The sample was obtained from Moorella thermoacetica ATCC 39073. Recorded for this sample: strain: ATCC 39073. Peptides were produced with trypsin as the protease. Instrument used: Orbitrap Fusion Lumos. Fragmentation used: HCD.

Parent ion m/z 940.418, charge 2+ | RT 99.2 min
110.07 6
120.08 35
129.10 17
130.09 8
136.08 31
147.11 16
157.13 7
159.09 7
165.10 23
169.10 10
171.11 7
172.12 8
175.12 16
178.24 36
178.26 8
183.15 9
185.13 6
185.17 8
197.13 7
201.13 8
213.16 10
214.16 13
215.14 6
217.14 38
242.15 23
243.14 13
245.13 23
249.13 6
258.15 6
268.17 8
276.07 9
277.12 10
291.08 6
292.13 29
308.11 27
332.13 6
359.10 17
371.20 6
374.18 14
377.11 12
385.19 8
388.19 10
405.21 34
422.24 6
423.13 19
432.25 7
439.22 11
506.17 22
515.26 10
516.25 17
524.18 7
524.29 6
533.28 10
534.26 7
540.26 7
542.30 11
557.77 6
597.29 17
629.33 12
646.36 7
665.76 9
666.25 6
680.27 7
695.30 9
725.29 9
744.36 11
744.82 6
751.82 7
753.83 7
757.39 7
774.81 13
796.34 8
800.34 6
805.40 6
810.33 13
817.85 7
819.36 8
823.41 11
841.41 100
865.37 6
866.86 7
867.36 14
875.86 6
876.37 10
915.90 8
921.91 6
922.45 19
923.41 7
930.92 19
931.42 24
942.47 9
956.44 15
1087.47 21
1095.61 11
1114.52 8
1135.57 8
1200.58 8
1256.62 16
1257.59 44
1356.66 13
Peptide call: FC(+57.02)DTVGIMDPFGTYEK (confidence 99%)
Modified residues: carbamidomethylation on C2
Theoretical neutral mass: 1878.8168 Da
Cleavages seen: 13 of 15
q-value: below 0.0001
Order not fixed by the main ion series: F1-C2, Y14-E15
Matched peaks:
| m/z | ion |
|---|---|
| 147.11 | y(1) |
| 439.22 | y(3) |
| 540.26 | y(4) |
| 597.29 | y(5) |
| 744.36 | y(6) |
| 841.41 | y(7) |
| 956.44 | y(8) |
| 1087.47 | y(9) |
| 1200.58 | y(10) |
| 1257.59 | y(11) |
| 1356.66 | y(12) |
| 308.11 | b(2) |
| 423.13 | b(3) |
| 524.18 | b(4) |
| 680.27 | b(6) |
| 129.10 | y(1)-H2O |
| 130.09 | y(1)-NH3 |
| 258.15 | y(2)-H2O |
| 823.41 | y(7)-H2O |
| 506.17 | b(4)-H2O |
| 931.42 | precursor-H2O(2+) |
| 359.10 | internal C(+57.02)DT-H2O |
| 377.11 | internal C(+57.02)DT |
| 695.30 | internal PFGTYE |
| 120.08 | F immonium |
| 136.08 | Y immonium |